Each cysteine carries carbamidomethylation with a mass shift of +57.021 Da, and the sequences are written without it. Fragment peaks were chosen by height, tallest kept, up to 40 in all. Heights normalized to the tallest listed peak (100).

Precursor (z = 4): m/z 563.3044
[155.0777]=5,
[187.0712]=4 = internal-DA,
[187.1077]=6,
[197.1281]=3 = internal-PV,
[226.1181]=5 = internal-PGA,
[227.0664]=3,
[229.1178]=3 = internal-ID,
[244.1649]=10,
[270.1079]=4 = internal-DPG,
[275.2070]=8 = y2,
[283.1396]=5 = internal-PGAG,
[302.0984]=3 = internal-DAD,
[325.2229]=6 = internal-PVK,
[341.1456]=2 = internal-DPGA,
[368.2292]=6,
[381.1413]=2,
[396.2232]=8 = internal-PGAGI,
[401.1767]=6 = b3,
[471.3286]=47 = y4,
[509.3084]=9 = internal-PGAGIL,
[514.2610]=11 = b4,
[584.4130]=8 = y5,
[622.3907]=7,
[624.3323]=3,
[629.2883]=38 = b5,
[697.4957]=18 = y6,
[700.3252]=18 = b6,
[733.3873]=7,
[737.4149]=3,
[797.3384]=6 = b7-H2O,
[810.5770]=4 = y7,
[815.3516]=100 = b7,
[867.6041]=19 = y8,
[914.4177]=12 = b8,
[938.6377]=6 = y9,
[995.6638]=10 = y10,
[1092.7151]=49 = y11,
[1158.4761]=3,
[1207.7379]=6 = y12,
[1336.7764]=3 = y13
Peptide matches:
1. DREIDADVEDPGAGILIPVKK [firm, 99%]
Modified residues: none
Chemical formula: C98H164N26O34
Calculated monoisotopic mass: 2249.1903 Da
Share of listed intensity explained: 89%
Bonds covered: 16 of 20
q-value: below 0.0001
From protein: DNA damage-binding protein 1 (SMACR_04731, A0A8S8ZEN6)
Taxon: Sordaria macrospora

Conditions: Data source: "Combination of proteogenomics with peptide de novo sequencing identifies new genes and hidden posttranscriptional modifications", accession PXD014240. The material is from Sordaria macrospora. Conditions of this sample: strain: R19027 (wild type); genotype: wild type; genome: PRJNA391581; material: mycelium; time: 7 days; medium: BMM liquid medium; method: trypsin digestion, pH 8. Protein cleavage by trypsin.